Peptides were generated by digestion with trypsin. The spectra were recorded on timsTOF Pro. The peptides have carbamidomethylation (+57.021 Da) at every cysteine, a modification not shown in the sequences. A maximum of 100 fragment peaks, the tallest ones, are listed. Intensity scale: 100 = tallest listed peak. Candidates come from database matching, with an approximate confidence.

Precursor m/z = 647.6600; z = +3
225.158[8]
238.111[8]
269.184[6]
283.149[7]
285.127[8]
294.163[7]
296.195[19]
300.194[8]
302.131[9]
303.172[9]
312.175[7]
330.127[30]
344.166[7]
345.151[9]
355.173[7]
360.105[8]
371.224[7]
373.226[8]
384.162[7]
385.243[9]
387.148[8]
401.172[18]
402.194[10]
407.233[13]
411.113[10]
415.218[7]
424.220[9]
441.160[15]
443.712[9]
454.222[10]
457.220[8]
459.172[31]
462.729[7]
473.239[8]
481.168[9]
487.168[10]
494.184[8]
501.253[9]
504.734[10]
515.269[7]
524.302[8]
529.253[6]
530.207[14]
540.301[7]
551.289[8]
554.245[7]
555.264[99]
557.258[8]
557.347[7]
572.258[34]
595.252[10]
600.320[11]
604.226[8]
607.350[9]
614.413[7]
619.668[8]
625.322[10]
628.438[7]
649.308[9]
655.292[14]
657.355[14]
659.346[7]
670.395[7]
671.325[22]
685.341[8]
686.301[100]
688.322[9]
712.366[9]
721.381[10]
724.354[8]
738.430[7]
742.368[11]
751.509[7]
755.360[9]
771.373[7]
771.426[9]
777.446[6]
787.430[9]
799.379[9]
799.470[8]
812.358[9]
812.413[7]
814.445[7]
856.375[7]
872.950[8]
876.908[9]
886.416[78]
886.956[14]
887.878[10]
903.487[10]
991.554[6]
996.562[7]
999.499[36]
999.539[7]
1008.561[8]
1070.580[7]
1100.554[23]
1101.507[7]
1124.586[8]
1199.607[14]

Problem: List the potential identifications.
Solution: GIDDVEIVTLSIMGGEHR
Match confidence: 0.99

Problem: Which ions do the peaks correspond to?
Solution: [(312.175, "y2"), (555.264, "y5"), (686.301, "y6"), (799.379, "y7"), (886.416, "y8"), (443.712, "y8²⁺"), (999.499, "y9"), (1100.554, "y10"), (1199.607, "y11"), (600.320, "y11²⁺"), (721.381, "y13²⁺"), (401.172, "b4"), (742.368, "b7"), (712.366, "y13-H2O²⁺"), (724.354, "b7-H2O"), (1124.586, "b11-H2O"), (330.127, "internal-DDV"), (459.172, "internal-DDVE")]